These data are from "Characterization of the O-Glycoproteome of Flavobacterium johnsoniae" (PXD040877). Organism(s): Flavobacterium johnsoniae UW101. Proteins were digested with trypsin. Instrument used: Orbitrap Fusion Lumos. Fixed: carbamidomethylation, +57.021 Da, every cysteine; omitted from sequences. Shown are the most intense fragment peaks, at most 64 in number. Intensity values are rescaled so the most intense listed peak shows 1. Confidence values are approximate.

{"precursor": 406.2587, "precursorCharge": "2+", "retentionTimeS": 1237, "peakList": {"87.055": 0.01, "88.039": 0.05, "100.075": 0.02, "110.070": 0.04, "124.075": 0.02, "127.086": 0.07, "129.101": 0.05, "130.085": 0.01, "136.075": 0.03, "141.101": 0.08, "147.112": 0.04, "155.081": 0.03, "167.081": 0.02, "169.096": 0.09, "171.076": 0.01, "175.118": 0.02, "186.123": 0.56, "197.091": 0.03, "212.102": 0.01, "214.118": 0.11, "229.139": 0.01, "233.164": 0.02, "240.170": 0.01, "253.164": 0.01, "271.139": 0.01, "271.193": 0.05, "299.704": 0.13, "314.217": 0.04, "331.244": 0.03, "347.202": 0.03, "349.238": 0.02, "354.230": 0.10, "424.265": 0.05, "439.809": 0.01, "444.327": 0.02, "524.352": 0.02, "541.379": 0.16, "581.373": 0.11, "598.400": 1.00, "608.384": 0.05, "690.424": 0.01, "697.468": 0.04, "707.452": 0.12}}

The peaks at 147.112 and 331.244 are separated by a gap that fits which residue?
The gap comes to 184.132. The residue that fits is arginine (R) with dimethylation, residue mass 184.132.

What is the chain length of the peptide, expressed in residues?
Peptide length = 7 residues.

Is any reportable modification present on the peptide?
Yep: dimethylation on R6.

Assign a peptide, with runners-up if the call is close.
NVGPIR(me2)K, probability 90%

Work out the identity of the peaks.
y5+ (598.400), a2+ (186.123), y4+ (541.379), y5++ (299.704), b2+ (214.118), y5-NH3+ (581.373), internal GP-CO (127.086), y4++ (271.193), y1-H2O+ (129.101), y1+ (147.112), y2-NH3+ (314.217), y6+ (697.468), b2-NH3+ (197.091), y2+ (331.244), internal GP (155.081), y6++ (349.238), y4-NH3+ (524.352), y3+ (444.327), y1-NH3+ (130.085), b3+ (271.139), a1+ (87.055)

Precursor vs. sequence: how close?
The calculated m/z comes out at 406.2611, for an error of -5.8 ppm.

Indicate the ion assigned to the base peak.
Identity of m/z 598.400: y5+ - the last 5 residues (GPIRK), charge 1+.

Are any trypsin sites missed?
Missed cleavages: none.